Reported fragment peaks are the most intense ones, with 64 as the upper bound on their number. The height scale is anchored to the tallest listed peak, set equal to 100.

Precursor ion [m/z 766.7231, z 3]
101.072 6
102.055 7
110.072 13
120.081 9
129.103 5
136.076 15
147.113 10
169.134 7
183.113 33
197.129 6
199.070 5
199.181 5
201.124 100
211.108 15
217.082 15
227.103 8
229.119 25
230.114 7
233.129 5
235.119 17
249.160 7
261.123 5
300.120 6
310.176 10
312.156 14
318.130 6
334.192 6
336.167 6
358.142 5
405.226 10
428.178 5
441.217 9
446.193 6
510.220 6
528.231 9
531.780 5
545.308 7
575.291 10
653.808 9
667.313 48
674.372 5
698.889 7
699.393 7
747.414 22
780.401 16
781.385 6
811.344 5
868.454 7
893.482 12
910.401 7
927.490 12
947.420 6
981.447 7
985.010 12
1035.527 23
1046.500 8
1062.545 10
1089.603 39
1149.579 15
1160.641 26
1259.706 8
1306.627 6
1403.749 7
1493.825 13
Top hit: EVTDTQMPHVAPVILPEMYK - 99%
Formula: C103H164N24O31S2
Precursor error: +1.7 ppm
Matched intensity: 78%
Bond coverage: 15 of 19
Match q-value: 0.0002
Protein match: Importin 9 (IPO9, F1NRZ6)
Peak assignments:
101.07: Imm-Q
102.06: a_1+
110.07: Imm-H
129.10: y_1-H2O+
136.08: Imm-Y
147.11: y_1+
169.13: int(PV-CO)
197.13: int(PV)
199.07: int(TD-H2O)
201.12: a_2+
211.11: b_2-H2O+
217.08: int(TD)
227.10: int(PE)
229.12: b_2+
230.11: int(TQ)
235.12: int(PH)
300.12: int(TDT-H2O)
310.18: y_2+
312.16: b_3-H2O+
318.13: int(TDT)
358.14: int(PEM)
405.23: int(PHVA)
441.22: y_3+
446.19: int(TDTQ)
528.23: b_5-H2O+
545.31: y_9++
653.81: b_12++
667.31: y_5+
698.89: y_12++
699.39: y_12++ isotope
747.41: y_13++
780.40: y_6+
868.45: y_15-NH3++
893.48: y_7+
927.49: y_16++
985.01: y_17++
1035.53: y_18++
1089.60: y_9+
1149.58: p++
1160.64: y_10+
1259.71: y_11+
1493.83: y_13+

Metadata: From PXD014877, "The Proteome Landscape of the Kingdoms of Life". The sample: organism: Gallus gallus; fraction: high-pH fraction 7. Protease: trypsin. The instrument was Q Exactive, and the fragmentation method was HCD.